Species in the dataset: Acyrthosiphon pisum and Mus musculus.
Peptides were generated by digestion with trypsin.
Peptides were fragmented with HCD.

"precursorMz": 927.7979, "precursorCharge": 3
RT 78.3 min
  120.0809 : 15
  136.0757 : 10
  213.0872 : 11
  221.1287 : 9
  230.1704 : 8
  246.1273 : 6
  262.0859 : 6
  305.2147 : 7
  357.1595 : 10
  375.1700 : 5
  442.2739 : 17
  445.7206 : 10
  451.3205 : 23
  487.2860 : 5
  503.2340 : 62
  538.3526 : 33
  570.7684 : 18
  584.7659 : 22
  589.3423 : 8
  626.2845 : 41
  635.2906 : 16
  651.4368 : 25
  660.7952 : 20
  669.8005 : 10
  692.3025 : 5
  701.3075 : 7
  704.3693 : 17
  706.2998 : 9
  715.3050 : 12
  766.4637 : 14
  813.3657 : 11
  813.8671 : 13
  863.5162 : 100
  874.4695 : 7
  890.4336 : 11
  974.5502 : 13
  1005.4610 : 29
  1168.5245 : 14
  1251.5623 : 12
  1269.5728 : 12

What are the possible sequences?
(+304.21)-HFDGEDYTC(+57.02)ITFQPDLSK(+304.21), 99%

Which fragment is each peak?
120.0809: immonium F, 136.0757: immonium Y, 213.0872: int(PD), 262.0859: int(TC(+57.02)), 305.2147: cleaved tag, 357.1595: int(TC(+57.02)I-H2O), 375.1700: int(TC(+57.02)I), 442.2739: b(1), 445.7206: b(5) 2+, 451.3205: y(1), 487.2860: y(6)-H2O 2+, 503.2340: b(6) 2+, 538.3526: y(2), 584.7659: b(7) 2+, 589.3423: b(2), 626.2845: b(8)-H2O 2+, 635.2906: b(8) 2+, 651.4368: y(3), 704.3693: b(3), 706.2998: b(9)-H2O 2+, 715.3050: b(9) 2+, 766.4637: y(4), 813.3657: b(11)-H2O 2+, 813.8671: b(11)-H2O 2+ 13C, 863.5162: y(5), 890.4336: b(5), 974.5502: y(6)-NH3, 1005.4610: b(6), 1168.5245: b(7), 1251.5623: b(8)-H2O, 1269.5728: b(8)

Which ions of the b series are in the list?
b1, b2, b3, b5, b6, b7, b8 and b9.

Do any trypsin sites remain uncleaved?
No.